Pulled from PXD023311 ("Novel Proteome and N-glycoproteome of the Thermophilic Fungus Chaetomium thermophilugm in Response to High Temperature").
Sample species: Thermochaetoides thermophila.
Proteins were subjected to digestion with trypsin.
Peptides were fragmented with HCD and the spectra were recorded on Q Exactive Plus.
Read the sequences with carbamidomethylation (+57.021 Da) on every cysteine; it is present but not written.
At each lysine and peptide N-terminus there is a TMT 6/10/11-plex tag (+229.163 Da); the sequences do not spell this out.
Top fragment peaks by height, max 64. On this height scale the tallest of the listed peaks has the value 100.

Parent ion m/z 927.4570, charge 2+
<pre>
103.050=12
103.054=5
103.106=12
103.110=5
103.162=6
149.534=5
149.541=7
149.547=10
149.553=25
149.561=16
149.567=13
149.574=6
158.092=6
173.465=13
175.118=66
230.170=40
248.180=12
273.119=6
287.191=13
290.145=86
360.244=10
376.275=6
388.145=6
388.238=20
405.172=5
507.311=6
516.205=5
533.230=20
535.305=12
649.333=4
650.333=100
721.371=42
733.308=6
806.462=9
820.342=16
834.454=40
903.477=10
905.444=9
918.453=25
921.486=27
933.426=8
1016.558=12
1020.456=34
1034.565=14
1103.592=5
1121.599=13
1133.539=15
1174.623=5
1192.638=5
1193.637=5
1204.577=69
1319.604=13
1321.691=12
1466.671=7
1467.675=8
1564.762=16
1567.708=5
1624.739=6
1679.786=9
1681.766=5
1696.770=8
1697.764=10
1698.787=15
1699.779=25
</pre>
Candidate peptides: {"GTFDAISLSAEQDDR": 0.99}
Theoretical neutral mass: 1852.9006 Da | Bonds covered: 14 of 14 | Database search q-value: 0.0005 | Source protein: Protein-lysine N-methyltransferase EFM4 (EFM4, G0S6J0) | Residues: 1141-1155 | Species: Chaetomium thermophilum | Neutral mass: 1852.899 Da | Stretches of unproven order: none
Fragment matches:
<pre>
103.050=12 n/a
103.054=5 n/a
103.106=12 n/a
103.110=5 n/a
103.162=6 n/a
149.534=5 n/a
149.541=7 n/a
149.547=10 n/a
149.553=25 n/a
149.561=16 n/a
149.567=13 n/a
149.574=6 n/a
158.092=6 y1-17
173.465=13 n/a
175.118=66 y1
230.170=40 intact tag
248.180=12 n/a
273.119=6 y2-17
287.191=13 b1
290.145=86 y2
360.244=10 a2
376.275=6 n/a
388.145=6 y3-17
388.238=20 b2
405.172=5 y3
507.311=6 a3
516.205=5 y4-17
533.230=20 y4
535.305=12 b3
649.333=4 n/a
650.333=100 b4
721.371=42 b5
733.308=6 y6
806.462=9 a6
820.342=16 y7
834.454=40 b6
903.477=10 b7-18
905.444=9 n/a
918.453=25 precursor-18^2
921.486=27 b7
933.426=8 y8
1016.558=12 b8-18
1020.456=34 y9
1034.565=14 b8
1103.592=5 b9-18
1121.599=13 b9
1133.539=15 y10
1174.623=5 b10-18
1192.638=5 b10
1193.637=5 b10+i
1204.577=69 y11
1319.604=13 y12
1321.691=12 b11
1466.671=7 y13
1467.675=8 y13+i
1564.762=16 b13
1567.708=5 y14
1624.739=6 n/a
1679.786=9 b14
1681.766=5 n/a
1696.770=8 n/a
1697.764=10 n/a
1698.787=15 n/a
1699.779=25 n/a
</pre>